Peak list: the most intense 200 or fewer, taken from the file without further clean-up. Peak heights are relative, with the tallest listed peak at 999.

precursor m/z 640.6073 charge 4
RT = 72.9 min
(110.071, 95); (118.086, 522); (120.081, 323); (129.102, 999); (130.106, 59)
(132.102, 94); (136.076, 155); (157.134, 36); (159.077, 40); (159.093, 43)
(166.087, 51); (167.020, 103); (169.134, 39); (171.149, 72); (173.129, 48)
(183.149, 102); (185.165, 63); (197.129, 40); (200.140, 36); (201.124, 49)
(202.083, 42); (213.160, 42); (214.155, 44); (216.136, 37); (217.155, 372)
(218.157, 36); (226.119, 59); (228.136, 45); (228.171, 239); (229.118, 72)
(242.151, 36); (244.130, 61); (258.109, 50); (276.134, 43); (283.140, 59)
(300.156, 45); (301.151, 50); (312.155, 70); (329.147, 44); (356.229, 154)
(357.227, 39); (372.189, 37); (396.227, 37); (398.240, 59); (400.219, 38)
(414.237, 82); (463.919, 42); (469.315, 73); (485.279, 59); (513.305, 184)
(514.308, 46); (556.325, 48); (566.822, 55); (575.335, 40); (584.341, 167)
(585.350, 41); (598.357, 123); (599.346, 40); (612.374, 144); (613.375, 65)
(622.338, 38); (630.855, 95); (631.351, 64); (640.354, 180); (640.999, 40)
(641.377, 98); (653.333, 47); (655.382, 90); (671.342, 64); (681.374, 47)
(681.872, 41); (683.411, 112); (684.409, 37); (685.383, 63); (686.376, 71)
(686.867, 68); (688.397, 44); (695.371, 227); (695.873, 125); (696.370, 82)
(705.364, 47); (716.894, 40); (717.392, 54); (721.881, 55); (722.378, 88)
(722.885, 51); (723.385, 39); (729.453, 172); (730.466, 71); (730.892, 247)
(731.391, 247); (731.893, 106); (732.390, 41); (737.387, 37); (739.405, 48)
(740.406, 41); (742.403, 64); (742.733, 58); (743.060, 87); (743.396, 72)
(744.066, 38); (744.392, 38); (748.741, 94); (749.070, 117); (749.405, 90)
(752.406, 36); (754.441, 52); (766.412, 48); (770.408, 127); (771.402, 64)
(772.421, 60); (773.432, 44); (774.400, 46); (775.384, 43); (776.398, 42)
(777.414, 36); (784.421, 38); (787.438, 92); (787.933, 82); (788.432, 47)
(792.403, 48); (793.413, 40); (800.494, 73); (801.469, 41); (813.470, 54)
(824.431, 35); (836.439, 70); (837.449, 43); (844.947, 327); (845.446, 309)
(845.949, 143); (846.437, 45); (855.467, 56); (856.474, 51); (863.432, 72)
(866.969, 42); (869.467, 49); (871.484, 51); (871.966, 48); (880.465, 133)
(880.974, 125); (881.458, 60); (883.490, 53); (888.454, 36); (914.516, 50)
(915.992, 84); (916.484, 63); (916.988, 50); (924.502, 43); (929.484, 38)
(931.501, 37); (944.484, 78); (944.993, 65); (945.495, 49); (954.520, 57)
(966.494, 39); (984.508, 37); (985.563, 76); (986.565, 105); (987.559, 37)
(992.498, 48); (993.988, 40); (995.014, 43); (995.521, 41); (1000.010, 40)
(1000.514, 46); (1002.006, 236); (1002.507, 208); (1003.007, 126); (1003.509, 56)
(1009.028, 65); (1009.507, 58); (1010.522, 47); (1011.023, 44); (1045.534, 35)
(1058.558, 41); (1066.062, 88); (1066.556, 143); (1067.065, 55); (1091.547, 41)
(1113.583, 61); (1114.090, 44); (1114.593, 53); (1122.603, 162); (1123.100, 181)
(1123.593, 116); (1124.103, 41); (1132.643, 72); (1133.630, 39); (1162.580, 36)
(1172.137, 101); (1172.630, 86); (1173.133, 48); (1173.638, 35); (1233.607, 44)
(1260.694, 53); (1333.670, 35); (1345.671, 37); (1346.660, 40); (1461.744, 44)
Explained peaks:
m/z 118.086: y1 +V
m/z 217.155: y2 +V
m/z 729.453: y7
m/z 800.494: y8 +A
m/z 986.565: y10 +DA
m/z 228.171: b2 +VK
m/z 356.229: b3 +Q
m/z 469.315: b4 +I
m/z 598.357: b5 +E
m/z 685.383: b6 +S
m/z 813.470: b7 +K
m/z 914.516: b8 +T
m/z 985.563: b9 +A
m/z 1132.643: b10 +F
m/z 566.822: b10(2+)
m/z 1260.694: b11 +Q
m/z 630.855: b11(2+)
m/z 695.371: b12(2+) +E
m/z 463.919: b12(3+)
m/z 730.892: b13(2+) +A
m/z 787.438: b14(2+) +L
m/z 844.947: b15(2+) +D
m/z 880.465: b16(2+) +A
m/z 915.992: b17(2+) +A
m/z 944.484: b18(2+) +G
m/z 1002.006: b19(2+) +D
m/z 1066.062: b20(2+) +K
m/z 1122.603: b21(2+) +L
m/z 748.741: b21(3+)
m/z 1172.137: b22(2+) +V
m/z 398.240: b7-H2O(2+)
m/z 622.338: b11-NH3(2+)
m/z 686.376: b12-H2O(2+)
m/z 686.867: b12-NH3(2+)
m/z 721.881: b13-H2O(2+)
m/z 722.378: b13-NH3(2+)
m/z 836.439: b15-NH3(2+)
m/z 871.966: b16-NH3(2+)
m/z 1113.583: b21-H2O(2+)
m/z 185.165: int(LV-CO)
m/z 201.124: int(LD-CO)
m/z 213.160: int(LV)
m/z 214.155: int(QI-CO)
m/z 216.136: int(SK)
m/z 229.118: int(LD)
m/z 242.151: int(QI)
m/z 244.130: int(DK)
m/z 258.109: int(QE)
m/z 276.134: int(FQ)
m/z 300.156: int(ALD)
m/z 301.151: int(GDK)
m/z 329.147: int(QEA)
m/z 372.189: int(AGDK)
m/z 414.237: int(GDKL)
m/z 120.081: imm F
m/z 218.157: y2 13C
m/z 631.351: b11(2+) 13C
m/z 695.873: b12(2+) 13C
m/z 696.370: b12(2+) 13C2
m/z 722.885: b13-NH3(2+) 13C
m/z 723.385: b13-NH3(2+) 13C2
m/z 731.391: b13(2+) 13C
m/z 731.893: b13(2+) 13C2
m/z 732.390: b13(2+) 13C3
m/z 749.070: b21(3+) 13C
m/z 749.405: b21(3+) 13C2
m/z 787.933: b14(2+) 13C
m/z 788.432: b14(2+) 13C2
m/z 845.446: b15(2+) 13C
m/z 845.949: b15(2+) 13C2
m/z 880.974: b16(2+) 13C
m/z 944.993: b18(2+) 13C
m/z 945.495: b18(2+) 13C2
m/z 1002.507: b19(2+) 13C
m/z 1003.007: b19(2+) 13C2
m/z 1003.509: b19(2+) 13C3
m/z 1066.556: b20(2+) 13C
m/z 1067.065: b20(2+) 13C2
m/z 1114.090: b21-H2O(2+) 13C
m/z 1114.593: b21-H2O(2+) 13C2
m/z 1123.100: b21(2+) 13C
m/z 1123.593: b21(2+) 13C2
m/z 1124.103: b21(2+) 13C3
m/z 1172.630: b22(2+) 13C
m/z 1173.133: b22(2+) 13C2
m/z 1173.638: b22(2+) 13C3
Best match: VKQIESKTAFQEALDAAGDKLVVV - high, 98%
PTMs: none
Chemical formula: C114H191N29O37
Monoisotopic mass: 2558.3956 Da
Precursor mass error: +1.8 ppm
Share of listed intensity explained: 55%
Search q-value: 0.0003
Source protein: Thioredoxin (TXN, P10599)
Precursor neutral mass: 2558.400 Da

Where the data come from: Species in the dataset: Escherichia coli and Homo sapiens. Sample details: strain: A549; material: cells. Digestion enzyme: none used. How were the spectra acquired? On Orbitrap Exploris 480, using HCD.